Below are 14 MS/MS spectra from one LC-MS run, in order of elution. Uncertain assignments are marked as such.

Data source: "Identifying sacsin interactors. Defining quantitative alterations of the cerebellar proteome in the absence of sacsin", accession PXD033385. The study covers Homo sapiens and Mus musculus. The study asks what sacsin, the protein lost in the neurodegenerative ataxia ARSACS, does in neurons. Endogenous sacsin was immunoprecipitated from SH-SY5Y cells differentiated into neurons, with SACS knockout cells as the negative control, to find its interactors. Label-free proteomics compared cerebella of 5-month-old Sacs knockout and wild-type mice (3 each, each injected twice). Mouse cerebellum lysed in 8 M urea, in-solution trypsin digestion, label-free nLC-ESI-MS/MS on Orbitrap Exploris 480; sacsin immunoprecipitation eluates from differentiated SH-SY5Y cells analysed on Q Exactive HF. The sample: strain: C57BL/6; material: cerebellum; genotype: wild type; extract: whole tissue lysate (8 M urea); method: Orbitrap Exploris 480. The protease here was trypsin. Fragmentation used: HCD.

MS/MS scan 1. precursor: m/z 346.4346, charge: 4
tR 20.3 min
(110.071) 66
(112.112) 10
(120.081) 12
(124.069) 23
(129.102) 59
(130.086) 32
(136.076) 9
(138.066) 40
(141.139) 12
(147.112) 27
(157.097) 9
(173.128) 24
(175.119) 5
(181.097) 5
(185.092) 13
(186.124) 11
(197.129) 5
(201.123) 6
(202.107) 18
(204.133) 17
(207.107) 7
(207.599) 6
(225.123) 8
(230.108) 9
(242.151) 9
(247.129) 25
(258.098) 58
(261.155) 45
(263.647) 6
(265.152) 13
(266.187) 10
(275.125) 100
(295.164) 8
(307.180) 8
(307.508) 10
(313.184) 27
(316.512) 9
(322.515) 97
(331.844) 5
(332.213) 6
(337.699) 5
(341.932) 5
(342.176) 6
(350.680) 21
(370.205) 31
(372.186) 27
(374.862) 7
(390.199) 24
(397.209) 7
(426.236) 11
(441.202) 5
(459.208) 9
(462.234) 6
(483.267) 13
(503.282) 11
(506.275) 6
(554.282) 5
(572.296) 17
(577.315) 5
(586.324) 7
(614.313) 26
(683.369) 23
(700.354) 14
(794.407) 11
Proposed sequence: HHPSIQPT[Dehydrated]LEGGK, 90%
Mass error: -0.7 ppm
Intensity explained: 62%
Order not shown by the fragments: none
Assignments:
147.112,y1
204.133,y2
261.155,y3
390.199,y4
503.282,y5
586.324,y6
683.369,y7
506.275,y10++
275.125,b2
138.066,b2++
459.208,b4
230.108,b4++
572.296,b5
700.354,b6
350.680,b6++
331.844,b9+++
374.862,b10+++
129.102,y1-H2O
130.086,y1-NH3
186.124,y2-H2O
372.186,y4-H2O
794.407,y8-NH3
397.209,y8-H2O++
441.202,b4-H2O
554.282,b5-H2O
247.129,a2
341.932,p-H2O++++
342.176,p-NH3++++
157.097,int. PS-CO
173.128,int. SI-CO
181.097,int. PT[Dehydrated]
185.092,int. PS
197.129,int. T[Dehydrated]L
201.123,int. SI
242.151,int. IQ
426.236,int. PSIQ
110.071,imm H

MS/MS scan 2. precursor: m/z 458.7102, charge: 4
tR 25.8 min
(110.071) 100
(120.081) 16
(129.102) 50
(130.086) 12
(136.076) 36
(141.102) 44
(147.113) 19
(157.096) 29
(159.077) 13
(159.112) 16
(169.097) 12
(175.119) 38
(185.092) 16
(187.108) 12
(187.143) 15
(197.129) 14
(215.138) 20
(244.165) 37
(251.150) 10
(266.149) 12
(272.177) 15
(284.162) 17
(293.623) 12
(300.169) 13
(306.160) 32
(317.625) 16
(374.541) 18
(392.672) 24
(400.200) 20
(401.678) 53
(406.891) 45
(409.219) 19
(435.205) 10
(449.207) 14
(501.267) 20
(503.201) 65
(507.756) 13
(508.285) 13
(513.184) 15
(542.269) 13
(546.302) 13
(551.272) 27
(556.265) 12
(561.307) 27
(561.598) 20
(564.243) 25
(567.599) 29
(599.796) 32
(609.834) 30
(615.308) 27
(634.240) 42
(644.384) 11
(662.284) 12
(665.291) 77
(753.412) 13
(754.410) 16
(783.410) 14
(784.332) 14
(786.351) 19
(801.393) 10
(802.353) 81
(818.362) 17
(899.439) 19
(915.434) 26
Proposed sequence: MCRQDPSVLHTEEMR, 99%
Mass error: -3.2 ppm
Intensity explained: 54%
Order not shown by the fragments: C2-D5
Assignments:
175.119,y1
306.160,y2
435.205,y3
564.243,y4
665.291,y5
802.353,y6
401.678,y6++
915.434,y7
507.756,y8++
551.272,y9++
599.796,y10++
400.200,y10+++
567.599,y14+++
634.240,b5
317.625,b5++
784.332,y6-H2O
392.672,y6-H2O++
542.269,y9-H2O++
157.096,int. PS-CO
159.112,int. SV-CO
169.097,int. SV-H2O
185.092,int. PS
187.108,int. SV
251.150,int. LH
266.149,int. PSV-H2O
284.162,int. PSV
503.201,int. CRQD
110.071,imm H

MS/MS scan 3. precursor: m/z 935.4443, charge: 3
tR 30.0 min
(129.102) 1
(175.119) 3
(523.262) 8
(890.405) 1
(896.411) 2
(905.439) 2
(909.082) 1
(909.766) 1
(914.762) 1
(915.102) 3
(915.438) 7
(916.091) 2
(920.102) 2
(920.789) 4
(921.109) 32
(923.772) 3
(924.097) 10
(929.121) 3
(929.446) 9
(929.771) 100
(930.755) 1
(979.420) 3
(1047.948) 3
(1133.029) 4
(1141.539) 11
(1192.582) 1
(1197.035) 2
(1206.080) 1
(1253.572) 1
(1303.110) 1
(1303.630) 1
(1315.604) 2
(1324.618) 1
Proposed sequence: [Carbamyl]-RVLGQLHGGPSSC[Carbamidomethyl]SATGTNRSDQYGR, 35%
Assignments:
175.119,y1
523.262,y4
979.420,y19++
1047.948,y20++
1197.035,y23++
1253.572,y24++
1303.110,y25++
905.439,b18++
1141.539,b22++
1315.604,b25++
1133.029,b22-NH3++
929.446,p-H2O+++
929.771,p-NH3+++

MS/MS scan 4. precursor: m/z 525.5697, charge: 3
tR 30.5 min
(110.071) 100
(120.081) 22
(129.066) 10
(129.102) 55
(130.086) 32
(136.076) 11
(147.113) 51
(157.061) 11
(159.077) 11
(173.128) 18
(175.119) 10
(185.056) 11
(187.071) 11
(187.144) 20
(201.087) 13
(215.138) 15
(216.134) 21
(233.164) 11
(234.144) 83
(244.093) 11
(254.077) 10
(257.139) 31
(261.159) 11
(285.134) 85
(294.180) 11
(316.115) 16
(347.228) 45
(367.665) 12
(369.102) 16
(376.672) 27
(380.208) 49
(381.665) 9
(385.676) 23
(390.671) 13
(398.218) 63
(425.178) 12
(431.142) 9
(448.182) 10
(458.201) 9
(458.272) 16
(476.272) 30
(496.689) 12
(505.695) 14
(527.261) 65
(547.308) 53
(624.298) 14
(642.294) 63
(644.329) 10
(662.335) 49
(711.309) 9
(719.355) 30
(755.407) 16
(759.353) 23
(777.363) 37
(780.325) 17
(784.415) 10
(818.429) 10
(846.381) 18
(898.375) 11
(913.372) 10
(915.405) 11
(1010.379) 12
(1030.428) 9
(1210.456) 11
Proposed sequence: HFLEDSS[Dehydrated]DDAELSK, 70%; or HFLEDS[Dehydrated]SDDAELSK, 15%
Assignments, taking the likeliest candidate:
147.113,y1
234.144,y2
347.228,y3
476.272,y4
547.308,y5
662.335,y6
777.363,y7
846.381,y8
285.134,b2
398.218,b3
527.261,b4
642.294,b5
913.372,b8
129.102,y1-H2O
130.086,y1-NH3
216.134,y2-H2O
644.329,y6-H2O
759.353,y7-H2O
915.405,y9-H2O
458.201,y9-H2O++
1030.428,y10-H2O
380.208,b3-H2O
711.309,b6-H2O
780.325,b7-H2O
390.671,b7-H2O++
448.182,b8-H2O++
1010.379,b9-H2O
505.695,b9-H2O++
1210.456,b11-H2O
257.139,a2
129.066,int. SS[Dehydrated]-CO
157.061,int. SS[Dehydrated]
159.077,int. DA-CO
185.056,int. S[Dehydrated]D
187.071,int. DA
201.087,int. AE
233.164,int. FL-CO
261.159,int. FL
316.115,int. DAE
431.142,int. DDAE
110.071,imm H
120.081,imm F

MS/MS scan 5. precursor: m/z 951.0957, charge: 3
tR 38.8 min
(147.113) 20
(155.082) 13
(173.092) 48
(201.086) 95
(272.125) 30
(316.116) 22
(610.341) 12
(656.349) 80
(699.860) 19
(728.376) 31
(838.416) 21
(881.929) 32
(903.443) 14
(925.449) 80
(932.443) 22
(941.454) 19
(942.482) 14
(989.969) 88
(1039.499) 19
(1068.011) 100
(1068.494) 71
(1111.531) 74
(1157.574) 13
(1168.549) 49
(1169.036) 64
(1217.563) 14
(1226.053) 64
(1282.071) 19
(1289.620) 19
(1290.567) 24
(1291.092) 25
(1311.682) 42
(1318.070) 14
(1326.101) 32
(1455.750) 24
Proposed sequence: AEAEN[Deamidated]NSGVESSGYGSPGPTWDRGANLK, 55%; or AEAENN[Deamidated]SGVESSGYGSPGPTWDRGANLK, 45%
Assignments, taking the likeliest candidate:
147.113,y1
1311.682,y12
656.349,y12++
699.860,y13++
1455.750,y14
728.376,y14++
838.416,y16++
881.929,y17++
925.449,y18++
989.969,y19++
1039.499,y20++
1068.011,y21++
1111.531,y22++
1168.549,y23++
1226.053,y24++
1290.567,y25++
1326.101,y26++
201.086,b2
272.125,b3
942.482,y8-NH3
1217.563,y24-NH3++
1282.071,y25-NH3++
173.092,a2
155.082,int. PG
316.116,int. AEN[Deamidated]

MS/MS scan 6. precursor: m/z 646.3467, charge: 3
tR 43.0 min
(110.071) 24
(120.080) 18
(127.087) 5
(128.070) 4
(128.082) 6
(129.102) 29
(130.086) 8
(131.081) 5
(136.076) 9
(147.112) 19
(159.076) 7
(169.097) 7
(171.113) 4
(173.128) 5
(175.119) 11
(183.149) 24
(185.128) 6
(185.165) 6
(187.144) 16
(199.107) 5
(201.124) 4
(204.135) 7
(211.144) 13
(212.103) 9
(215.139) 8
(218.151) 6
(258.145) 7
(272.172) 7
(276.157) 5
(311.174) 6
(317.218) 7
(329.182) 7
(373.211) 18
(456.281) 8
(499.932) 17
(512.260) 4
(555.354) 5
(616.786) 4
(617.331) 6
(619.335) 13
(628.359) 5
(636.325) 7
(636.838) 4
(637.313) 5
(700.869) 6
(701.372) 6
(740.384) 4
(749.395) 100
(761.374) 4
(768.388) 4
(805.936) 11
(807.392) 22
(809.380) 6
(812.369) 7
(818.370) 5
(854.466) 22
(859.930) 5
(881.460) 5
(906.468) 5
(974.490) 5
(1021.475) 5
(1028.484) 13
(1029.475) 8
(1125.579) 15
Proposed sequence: ASAPLPYGGPR[Dimethyl]GPAPFPEK, 80%
Assignments:
147.112,y1
276.157,y2
373.211,y3
617.331,y5
619.335,y12++
700.869,y13++
749.395,y14++
805.936,y15++
854.466,y16++
159.076,b2
129.102,y1-H2O
130.086,y1-NH3
258.145,y2-H2O
768.388,y7-NH3
740.384,y14-H2O++
881.460,y17-NH3++
212.103,b3-H2O
131.081,a2
169.097,int. AP
183.149,int. PL-CO
211.144,int. PL
120.080,imm F
136.076,imm Y
701.372,y13++ M+1

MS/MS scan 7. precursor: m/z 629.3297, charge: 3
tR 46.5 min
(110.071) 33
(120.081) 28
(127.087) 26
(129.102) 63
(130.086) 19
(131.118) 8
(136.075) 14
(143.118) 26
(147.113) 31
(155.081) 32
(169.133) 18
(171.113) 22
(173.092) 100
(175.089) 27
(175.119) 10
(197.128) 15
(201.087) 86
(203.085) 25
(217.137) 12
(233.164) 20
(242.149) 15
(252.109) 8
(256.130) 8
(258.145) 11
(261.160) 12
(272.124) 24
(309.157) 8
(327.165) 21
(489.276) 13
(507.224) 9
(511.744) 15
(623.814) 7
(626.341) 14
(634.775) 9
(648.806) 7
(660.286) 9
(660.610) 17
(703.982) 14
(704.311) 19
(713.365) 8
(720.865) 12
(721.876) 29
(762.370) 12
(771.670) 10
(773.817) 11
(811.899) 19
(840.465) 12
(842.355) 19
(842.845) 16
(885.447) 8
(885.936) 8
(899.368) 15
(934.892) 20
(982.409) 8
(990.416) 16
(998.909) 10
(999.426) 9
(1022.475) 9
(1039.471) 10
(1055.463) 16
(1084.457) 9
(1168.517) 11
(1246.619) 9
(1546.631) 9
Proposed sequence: unknown

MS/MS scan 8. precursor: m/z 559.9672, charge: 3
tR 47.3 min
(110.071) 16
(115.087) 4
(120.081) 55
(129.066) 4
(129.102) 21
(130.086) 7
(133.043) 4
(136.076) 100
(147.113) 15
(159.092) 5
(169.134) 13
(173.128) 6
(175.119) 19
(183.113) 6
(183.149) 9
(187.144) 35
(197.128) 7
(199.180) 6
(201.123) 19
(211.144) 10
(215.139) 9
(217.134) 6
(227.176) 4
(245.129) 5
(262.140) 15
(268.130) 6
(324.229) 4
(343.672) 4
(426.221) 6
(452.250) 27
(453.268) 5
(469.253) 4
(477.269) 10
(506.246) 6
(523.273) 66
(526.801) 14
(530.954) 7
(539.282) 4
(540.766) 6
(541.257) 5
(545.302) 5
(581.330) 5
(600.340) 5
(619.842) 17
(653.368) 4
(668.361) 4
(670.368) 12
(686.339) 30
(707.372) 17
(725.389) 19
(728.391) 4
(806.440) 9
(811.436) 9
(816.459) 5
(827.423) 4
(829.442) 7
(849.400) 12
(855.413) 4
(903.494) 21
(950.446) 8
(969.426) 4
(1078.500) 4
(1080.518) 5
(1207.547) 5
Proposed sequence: unassigned

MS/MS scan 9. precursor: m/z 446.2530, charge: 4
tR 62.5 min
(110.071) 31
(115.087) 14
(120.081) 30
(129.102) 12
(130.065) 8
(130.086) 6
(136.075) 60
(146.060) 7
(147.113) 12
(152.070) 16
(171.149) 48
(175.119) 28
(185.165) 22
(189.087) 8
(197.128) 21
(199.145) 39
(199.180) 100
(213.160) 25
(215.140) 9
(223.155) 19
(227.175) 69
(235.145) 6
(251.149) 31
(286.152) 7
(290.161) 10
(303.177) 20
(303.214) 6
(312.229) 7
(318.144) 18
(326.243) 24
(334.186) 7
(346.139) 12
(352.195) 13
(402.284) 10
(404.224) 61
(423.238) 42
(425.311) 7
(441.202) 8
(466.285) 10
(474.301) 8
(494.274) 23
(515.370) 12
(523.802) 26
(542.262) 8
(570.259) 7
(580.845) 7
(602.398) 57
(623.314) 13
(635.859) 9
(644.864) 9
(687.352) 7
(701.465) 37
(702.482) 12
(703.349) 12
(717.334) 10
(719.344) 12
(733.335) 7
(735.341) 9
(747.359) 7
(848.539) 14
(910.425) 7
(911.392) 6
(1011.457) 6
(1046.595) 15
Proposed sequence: HITAAEIDT[Dehydrated]FVSLVRK, 85%; or HITAAEID[Dehydrated]TFVSLVRK, 5%
Mass error: -0.4 ppm
Intensity explained: 37%
Order not shown by the fragments: H1-I2
Assignments, taking the likeliest candidate:
147.113,y1
303.214,y2
402.284,y3
515.370,y4
602.398,y5
701.465,y6
848.539,y7
466.285,y8++
1046.595,y9
523.802,y9++
644.864,y11++
251.149,b2
352.195,b3
423.238,b4
494.274,b5
623.314,b6
129.102,y1-H2O
130.086,y1-NH3
635.859,y11-H2O++
334.186,b3-H2O
223.155,a2
346.139,int. DT[Dehydrated]F
110.071,imm H
120.081,imm F

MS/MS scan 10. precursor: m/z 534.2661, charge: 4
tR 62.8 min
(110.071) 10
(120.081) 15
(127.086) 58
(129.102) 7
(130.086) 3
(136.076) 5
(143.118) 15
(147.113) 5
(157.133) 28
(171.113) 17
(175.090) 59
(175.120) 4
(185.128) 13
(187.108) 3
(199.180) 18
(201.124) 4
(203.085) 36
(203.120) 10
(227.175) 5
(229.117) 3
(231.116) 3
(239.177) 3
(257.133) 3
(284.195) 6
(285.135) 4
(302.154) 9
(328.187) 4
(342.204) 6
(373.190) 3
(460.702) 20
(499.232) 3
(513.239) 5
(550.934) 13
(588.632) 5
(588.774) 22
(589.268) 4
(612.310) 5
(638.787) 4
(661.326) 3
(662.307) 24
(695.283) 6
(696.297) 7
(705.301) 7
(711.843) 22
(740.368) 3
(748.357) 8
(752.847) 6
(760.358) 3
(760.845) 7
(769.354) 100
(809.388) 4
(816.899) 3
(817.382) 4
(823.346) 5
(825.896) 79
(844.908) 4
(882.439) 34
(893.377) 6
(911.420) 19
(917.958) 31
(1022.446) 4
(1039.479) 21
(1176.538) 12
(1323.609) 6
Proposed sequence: none found

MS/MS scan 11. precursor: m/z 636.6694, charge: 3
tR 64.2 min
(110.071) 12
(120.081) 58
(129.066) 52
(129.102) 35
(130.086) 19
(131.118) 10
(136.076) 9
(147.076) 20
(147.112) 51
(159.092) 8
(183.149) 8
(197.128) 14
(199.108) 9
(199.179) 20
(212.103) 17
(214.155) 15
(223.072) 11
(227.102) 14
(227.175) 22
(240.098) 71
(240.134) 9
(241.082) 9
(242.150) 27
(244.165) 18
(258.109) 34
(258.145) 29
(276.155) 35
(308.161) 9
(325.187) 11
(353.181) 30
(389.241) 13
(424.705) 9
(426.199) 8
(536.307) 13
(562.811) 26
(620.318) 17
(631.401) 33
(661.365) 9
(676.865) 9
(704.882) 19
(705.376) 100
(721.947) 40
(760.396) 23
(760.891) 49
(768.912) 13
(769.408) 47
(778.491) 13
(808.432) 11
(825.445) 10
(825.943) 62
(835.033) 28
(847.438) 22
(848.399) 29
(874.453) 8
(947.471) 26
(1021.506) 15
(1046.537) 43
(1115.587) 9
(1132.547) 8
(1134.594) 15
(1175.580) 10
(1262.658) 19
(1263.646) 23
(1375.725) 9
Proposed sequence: EQLQGLN[Deamidated]DRFAVFIEK, 90%
Mass error: +3.9 ppm
Intensity explained: 53%
Order not shown by the fragments: E1-Q2, D8-V12
Assignments:
147.112,y1
276.155,y2
389.241,y3
536.307,y4
562.811,y9++
620.318,y10++
676.865,y11++
705.376,y12++
769.408,y13++
825.943,y14++
258.109,b2
129.102,y1-H2O
130.086,y1-NH3
258.145,y2-H2O
760.396,y13-H2O++
760.891,y13-NH3++
240.098,b2-H2O
241.082,b2-NH3
353.181,b3-H2O
214.155,int. QL-CO
242.150,int. QL
120.081,imm F

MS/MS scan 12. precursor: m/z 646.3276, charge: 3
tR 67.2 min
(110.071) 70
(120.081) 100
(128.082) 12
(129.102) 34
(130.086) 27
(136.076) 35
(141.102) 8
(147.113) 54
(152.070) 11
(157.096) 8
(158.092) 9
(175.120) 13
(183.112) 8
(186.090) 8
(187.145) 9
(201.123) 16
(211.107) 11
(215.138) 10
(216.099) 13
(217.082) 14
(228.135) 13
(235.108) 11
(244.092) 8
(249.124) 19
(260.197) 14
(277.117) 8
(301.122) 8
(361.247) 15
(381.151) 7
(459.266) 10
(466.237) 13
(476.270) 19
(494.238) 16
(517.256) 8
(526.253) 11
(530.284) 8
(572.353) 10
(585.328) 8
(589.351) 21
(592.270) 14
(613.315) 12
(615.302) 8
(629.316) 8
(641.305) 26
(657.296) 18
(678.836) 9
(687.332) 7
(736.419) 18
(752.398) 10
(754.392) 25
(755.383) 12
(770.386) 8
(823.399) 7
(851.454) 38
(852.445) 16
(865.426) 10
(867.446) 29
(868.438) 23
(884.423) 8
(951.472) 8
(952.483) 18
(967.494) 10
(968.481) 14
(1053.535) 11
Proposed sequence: LNEH[Oxidation]FLNTTDFLDTIK, 45%
Assignments:
147.113,y1
260.197,y2
361.247,y3
476.270,y4
589.351,y5
736.419,y6
851.454,y7
952.483,y8
1053.535,y9
228.135,b2
657.296,b5
770.386,b6
884.423,b7
129.102,y1-H2O
130.086,y1-NH3
211.107,b2-NH3
592.270,b10-H2O++
187.145,int. TI-CO
215.138,int. TI
216.099,int. NT
217.082,int. TD
244.092,int. NE
110.071,imm H
120.081,imm F

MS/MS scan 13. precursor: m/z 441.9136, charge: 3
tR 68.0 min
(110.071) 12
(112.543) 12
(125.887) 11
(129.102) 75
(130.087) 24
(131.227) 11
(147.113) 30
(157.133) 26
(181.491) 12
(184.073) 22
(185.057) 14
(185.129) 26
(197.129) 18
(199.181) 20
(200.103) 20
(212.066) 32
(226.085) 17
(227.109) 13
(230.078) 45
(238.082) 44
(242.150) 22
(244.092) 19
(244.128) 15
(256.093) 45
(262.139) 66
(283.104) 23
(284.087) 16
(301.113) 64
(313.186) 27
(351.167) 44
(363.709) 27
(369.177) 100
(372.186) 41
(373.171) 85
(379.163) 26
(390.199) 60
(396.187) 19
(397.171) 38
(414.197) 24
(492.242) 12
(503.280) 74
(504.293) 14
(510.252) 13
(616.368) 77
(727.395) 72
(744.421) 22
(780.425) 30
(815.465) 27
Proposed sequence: no peptide assigned

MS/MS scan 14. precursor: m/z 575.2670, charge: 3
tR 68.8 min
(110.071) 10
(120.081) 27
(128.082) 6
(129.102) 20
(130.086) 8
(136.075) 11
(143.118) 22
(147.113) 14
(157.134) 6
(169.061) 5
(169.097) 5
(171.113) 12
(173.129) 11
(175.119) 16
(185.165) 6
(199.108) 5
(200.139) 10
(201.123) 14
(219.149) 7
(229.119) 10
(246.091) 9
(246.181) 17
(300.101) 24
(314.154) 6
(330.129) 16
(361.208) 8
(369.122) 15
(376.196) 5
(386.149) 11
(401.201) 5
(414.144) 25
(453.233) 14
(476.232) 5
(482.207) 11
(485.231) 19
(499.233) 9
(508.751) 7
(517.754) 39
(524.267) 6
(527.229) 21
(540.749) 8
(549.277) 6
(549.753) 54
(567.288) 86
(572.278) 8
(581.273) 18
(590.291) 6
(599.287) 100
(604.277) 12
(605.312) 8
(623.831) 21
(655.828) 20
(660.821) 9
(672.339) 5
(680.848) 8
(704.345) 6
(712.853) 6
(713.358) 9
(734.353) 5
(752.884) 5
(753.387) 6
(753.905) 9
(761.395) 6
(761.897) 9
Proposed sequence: [Glu->pyro-Glu]-EGMNIVEAM[Oxidation]ERFGSR, 75%
Assignments:
175.119,y1
376.196,y6++
485.231,y8++
549.753,y9++
599.287,y10++
655.828,y11++
712.853,y12++
169.061,b2
300.101,b3
414.144,b4
527.229,b5
605.312,y5-NH3
734.353,y6-NH3
453.233,y8-CH4SO++
476.232,y8-H2O++
517.754,y9-CH4SO++
540.749,y9-H2O++
567.288,y10-CH4SO++
623.831,y11-CH4SO++
680.848,y12-CH4SO++
704.345,y12-NH3++
386.149,a4
499.233,a5
120.081,imm F
713.358,y12++ M+1